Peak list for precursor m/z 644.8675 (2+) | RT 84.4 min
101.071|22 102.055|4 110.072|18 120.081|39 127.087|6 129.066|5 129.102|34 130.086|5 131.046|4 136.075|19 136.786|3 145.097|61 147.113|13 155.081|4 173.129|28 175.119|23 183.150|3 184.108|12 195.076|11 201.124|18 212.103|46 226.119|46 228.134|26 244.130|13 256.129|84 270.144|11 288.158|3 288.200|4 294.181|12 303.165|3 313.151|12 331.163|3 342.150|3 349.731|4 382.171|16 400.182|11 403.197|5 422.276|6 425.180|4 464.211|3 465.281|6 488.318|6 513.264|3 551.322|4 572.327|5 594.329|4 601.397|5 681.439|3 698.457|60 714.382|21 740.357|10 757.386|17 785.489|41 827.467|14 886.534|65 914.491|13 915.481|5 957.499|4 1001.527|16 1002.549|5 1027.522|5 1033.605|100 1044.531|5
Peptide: (+26.02)-TQFTSPLSLIR - likely, 75% or another sequence or form - long shot, 25%
Matched peaks: 175.119 y1 | 288.200 y2 | 488.318 y4 | 601.397 y5 | 698.457 y6 | 349.731 y6 2+ | 785.489 y7 | 886.534 y8 | 1033.605 y9 | 256.129 b2 | 403.197 b3 | 1001.527 b9 | 572.327 y10-H2O 2+ | 228.134 a2 | 173.129 LS-CO internal | 201.124 LS internal | 464.211 QFTS internal | 101.071 Imm-Q | 120.081 Imm-F

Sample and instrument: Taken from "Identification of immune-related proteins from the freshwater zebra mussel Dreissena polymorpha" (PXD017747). In terms of species, the sample is from Dreissena polymorpha. Enzymatic digestion was performed using trypsin. MS/MS acquired on Q Exactive HF.